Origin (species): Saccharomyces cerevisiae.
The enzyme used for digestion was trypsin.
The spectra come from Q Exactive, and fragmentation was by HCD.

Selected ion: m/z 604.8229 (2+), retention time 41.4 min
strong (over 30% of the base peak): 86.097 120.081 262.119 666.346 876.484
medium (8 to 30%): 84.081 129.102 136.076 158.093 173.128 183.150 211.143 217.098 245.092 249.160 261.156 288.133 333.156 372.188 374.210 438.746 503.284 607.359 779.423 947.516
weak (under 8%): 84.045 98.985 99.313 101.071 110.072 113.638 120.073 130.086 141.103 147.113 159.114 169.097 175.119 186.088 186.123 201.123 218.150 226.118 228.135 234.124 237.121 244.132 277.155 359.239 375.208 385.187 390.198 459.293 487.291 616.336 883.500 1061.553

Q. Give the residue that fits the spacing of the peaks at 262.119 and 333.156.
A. The spacing comes out at 71.037. That corresponds to alanine (A), residue mass 71.037.

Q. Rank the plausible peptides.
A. FNAPIYLENK
Certainty: good, 90%
Other possibilities: none

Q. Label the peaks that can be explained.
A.
- y1, 147.113
- y2, 261.156
- y3, 390.198
- y4, 503.284
- y5, 666.346
- y6, 779.423
- y7, 876.484
- y7(2+), 438.746
- y8, 947.516
- y9, 1061.553
- b2, 262.119
- b3, 333.156
- y1-H2O, 129.102
- y1-NH3, 130.086
- y2-NH3, 244.132
- y3-H2O, 372.188
- b2-NH3, 245.092
- a2, 234.124
- AP-CO internal, 141.103
- NA-CO internal, 158.093
- AP internal, 169.097
- PI-CO internal, 183.150
- NA internal, 186.088
- PI internal, 211.143
- IY-CO internal, 249.160
- IY internal, 277.155
- PIY internal, 374.210
- PIYL internal, 487.291
- PIYLE internal, 616.336
- E-H2O immonium, 84.045
- K-NH3 immonium, 84.081
- L/I immonium, 86.097
- F immonium, 120.081
- Y immonium, 136.076

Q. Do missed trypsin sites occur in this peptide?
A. Count: 0.